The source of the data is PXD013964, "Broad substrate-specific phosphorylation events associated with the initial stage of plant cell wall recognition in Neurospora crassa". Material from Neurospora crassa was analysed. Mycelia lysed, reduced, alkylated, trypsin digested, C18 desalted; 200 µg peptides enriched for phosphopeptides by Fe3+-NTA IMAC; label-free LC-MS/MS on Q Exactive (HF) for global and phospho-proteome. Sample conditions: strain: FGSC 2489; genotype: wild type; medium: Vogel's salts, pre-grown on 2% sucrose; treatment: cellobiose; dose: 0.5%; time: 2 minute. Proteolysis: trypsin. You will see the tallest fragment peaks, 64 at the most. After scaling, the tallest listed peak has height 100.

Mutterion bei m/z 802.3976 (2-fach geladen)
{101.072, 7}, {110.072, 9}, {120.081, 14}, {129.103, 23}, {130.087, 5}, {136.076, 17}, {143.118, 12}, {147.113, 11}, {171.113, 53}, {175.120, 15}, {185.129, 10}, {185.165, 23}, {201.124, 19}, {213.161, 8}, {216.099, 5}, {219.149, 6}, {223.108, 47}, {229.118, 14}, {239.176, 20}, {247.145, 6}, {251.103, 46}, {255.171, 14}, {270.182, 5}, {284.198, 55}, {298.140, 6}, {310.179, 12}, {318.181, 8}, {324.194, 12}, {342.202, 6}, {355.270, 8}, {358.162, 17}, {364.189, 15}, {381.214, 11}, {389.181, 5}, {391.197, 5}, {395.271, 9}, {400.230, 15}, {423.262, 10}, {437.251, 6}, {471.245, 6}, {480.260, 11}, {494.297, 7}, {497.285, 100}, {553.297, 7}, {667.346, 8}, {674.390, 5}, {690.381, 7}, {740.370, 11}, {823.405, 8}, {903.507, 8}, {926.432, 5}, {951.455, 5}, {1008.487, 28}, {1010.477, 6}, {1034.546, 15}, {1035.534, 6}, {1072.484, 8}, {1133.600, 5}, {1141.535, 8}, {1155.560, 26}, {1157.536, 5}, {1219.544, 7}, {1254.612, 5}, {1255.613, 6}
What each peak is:
101.07  immonium Q
120.08  immonium F
129.10  y1-H2O
130.09  y1-NH3
136.08  immonium Y
147.11  y1
223.11  a2
251.10  b2
364.19  b3
553.30  y5
667.35  y6
926.43  y8
1010.48  y9-NH3
1141.54  y10
Interpretation: SYIVNTMQNTGTFK, probability 99%
Modified residues: none; Molecular formula: C70H110N18O23S; Mass error: +5.9 ppm; Explained intensity: 24%; Bonds covered: 7 of 13; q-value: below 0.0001; Protein: Regulator of nonsense transcripts 1 homolog (2E4.130, Q9HEH1); Residues: 786-799; Measured neutral mass: 1602.781 Da